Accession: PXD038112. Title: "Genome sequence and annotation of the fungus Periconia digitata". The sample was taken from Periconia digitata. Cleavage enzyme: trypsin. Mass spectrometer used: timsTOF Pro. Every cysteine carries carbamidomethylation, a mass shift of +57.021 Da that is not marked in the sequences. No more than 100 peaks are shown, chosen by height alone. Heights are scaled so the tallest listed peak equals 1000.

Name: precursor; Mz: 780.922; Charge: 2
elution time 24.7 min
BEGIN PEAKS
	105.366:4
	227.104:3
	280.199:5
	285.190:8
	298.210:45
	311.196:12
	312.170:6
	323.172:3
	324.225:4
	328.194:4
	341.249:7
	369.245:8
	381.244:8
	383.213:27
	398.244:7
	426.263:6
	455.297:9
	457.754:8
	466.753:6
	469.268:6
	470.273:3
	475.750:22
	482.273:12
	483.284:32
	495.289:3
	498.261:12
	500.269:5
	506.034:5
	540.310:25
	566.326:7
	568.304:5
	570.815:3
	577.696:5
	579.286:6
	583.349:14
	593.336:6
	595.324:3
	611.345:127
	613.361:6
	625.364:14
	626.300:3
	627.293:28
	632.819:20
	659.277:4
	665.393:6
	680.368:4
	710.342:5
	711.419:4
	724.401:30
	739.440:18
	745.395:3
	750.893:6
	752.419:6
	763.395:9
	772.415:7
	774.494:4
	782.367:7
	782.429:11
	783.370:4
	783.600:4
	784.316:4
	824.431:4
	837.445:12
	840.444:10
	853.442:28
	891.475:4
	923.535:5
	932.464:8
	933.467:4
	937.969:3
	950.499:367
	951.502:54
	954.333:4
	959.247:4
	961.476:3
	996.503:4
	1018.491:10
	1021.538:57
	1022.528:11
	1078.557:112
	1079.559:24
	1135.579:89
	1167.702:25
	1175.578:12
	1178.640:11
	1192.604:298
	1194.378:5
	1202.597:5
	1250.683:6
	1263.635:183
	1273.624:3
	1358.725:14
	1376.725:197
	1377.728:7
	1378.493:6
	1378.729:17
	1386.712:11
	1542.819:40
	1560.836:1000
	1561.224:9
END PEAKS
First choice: ALLAGGGAPEIEVAHR
Confidence: firm
Matched intensity: 85% | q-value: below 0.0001 | From protein: T-complex protein 1 subunit delta (PDIGIT_LOCUS4559, A0A9W4U8Y1) | Protein positions: 414-429 | Stretches of unproven order: I11-E12
Annotated peaks:
312.170,y2
383.213,y3
482.273,y4
724.401,y6
853.442,y7
950.499,y8
475.750,y8^2
1021.538,y9
1078.557,y10
1135.579,y11
1192.604,y12
1263.635,y13
1376.725,y14
745.395,y15^2
298.210,b3
369.245,b4
426.263,b5
483.284,b6
540.310,b7
611.345,b8
837.445,b10
1178.640,b13
1386.712,b15
466.753,y8-18^2
1175.578,y12-17
1358.725,y14-18
280.199,b3-18
593.336,b8-18
455.297,a6
583.349,a8
772.415,precursor-17^2
1560.836,precursor
951.502,y8 M+1
1079.559,y10 M+1
1377.728,y14 M+1